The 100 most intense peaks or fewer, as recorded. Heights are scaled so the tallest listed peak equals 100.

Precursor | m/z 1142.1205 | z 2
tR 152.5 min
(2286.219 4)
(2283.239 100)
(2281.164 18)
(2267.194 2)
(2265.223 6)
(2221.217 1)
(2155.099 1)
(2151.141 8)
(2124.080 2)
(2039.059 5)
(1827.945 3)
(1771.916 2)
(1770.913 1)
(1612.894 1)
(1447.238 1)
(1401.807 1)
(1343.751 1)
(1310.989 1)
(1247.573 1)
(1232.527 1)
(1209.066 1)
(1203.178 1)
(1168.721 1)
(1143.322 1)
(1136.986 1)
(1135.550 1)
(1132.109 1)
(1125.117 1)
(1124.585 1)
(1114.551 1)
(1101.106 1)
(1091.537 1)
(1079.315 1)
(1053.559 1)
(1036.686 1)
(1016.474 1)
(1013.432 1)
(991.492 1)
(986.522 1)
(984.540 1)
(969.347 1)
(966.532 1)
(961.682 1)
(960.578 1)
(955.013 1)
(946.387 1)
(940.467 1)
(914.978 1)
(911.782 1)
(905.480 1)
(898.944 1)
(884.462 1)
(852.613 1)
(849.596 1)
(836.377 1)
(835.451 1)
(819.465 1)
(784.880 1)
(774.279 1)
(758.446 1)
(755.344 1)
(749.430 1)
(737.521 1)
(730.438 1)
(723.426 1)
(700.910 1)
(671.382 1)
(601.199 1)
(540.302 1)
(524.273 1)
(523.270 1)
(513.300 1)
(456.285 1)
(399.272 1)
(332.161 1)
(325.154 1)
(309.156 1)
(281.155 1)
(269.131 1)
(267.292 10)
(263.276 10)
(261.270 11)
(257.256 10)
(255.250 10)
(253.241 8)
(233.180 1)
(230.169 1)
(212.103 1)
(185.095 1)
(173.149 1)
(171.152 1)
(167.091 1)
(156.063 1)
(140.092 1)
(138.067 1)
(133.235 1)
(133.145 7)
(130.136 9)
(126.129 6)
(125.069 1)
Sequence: (+304.21)-K(+304.21)IWC(+57.02)FGPDGTGPNIL (0.85)
Modifications: a TMTpro tag on the N-terminus, a TMTpro tag on K1 and carbamidomethylation on C4 | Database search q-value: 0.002 | Observed mass: 2282.226 Da | Termini: one end was not made by the enzyme | Stretches of unproven order: I2-W3, C4-F5, G6-P7, P12-N13
Ions assigned:
mz,ion
126.13,reporter ion
130.14,reporter ion
133.15,reporter ion
456.29,y4
513.30,y5
671.38,y7
737.52,b1
749.43,b7 2+
835.45,b9 2+
905.48,b11-H2O 2+
940.47,y10
1036.69,b3
1247.57,y12
1343.75,b5
1612.89,b8
1770.91,b10
1827.95,b11
2039.06,b13
2283.24,precursor

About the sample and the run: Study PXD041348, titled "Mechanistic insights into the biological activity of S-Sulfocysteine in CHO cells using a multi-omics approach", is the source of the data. The sample under study is from Cricetulus griseus. Recorded for this sample: run type: fraction series; strain: CHO-K1 GS; material: cells; extract: tryptic peptides, high pH reversed-phase fraction; fraction: fraction 4. Enzymatic digestion was performed using trypsin. The data come from timsTOF Pro.